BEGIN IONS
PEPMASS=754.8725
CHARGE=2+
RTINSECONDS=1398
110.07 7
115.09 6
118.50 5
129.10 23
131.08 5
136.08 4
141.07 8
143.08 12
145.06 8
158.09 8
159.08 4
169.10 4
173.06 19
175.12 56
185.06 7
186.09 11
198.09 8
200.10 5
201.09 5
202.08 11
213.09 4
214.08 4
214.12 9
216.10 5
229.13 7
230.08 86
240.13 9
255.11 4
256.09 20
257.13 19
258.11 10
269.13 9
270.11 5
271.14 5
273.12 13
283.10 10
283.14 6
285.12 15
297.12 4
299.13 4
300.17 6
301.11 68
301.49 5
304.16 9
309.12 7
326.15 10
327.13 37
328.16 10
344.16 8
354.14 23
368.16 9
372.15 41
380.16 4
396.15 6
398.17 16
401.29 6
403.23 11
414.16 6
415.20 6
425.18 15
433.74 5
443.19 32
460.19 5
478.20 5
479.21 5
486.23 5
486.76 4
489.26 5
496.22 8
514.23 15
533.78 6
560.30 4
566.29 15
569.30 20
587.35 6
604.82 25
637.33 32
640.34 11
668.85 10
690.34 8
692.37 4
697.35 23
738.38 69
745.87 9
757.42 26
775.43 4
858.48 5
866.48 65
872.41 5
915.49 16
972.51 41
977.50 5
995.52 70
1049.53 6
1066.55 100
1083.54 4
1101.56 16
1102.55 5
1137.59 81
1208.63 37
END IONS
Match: DGGAAAAEKTAYVER - 99%
Formula: C63H101N19O24
Backbone bonds with an ion: 14 of 14
Source protein: Small ribosomal subunit protein uS5 (rpsE, A0ABY6IA55)
Protein positions: 23-37
Assignments: 115.09 int. AA-CO, 136.08 imm. Y, 143.08 int. AA, 145.06 a(2)+, 158.09 y(1)-NH3+, 173.06 b(2)+, 175.12 y(1)+, 186.09 int. GGA, 200.10 int. GAA, 201.09 int. AE, 202.08 a(3)+, 214.12 int. AAA, 230.08 b(3)+, 257.13 int. GGAA, 271.14 int. GAAA, 273.12 a(4)+, 283.10 b(4)-H2O+, 301.11 b(4)+, 304.16 y(2)+, 344.16 a(5)+, 354.14 b(5)-H2O+, 372.15 b(5)+, 403.23 y(3)+, 415.20 a(6)+, 425.18 b(6)-H2O+, 433.74 y(7)++, 443.19 b(6)+, 486.23 a(7)+, 489.26 y(8)-H2O++, 496.22 b(7)-H2O+, 514.23 b(7)+, 533.78 y(9)++, 560.30 y(10)-H2O++, 566.29 y(4)+, 569.30 y(10)++, 604.82 y(11)++, 637.33 y(5)+, 640.34 y(12)++, 668.85 y(13)++, 697.35 y(14)++, 738.38 y(6)+, 745.87 p-H2O++, 866.48 y(7)+, 872.41 b(10)+, 977.50 y(8)-H2O+, 995.52 y(8)+, 1049.53 y(9)-NH3+, 1066.55 y(9)+, 1137.59 y(10)+, 1208.63 y(11)+

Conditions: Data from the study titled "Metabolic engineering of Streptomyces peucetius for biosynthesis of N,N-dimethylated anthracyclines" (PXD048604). The sample originates from Streptomyces peucetius subsp. caesius. Cleaved with trypsin. Tandem mass spectra were obtained on Q Exactive HF by means of HCD fragmentation.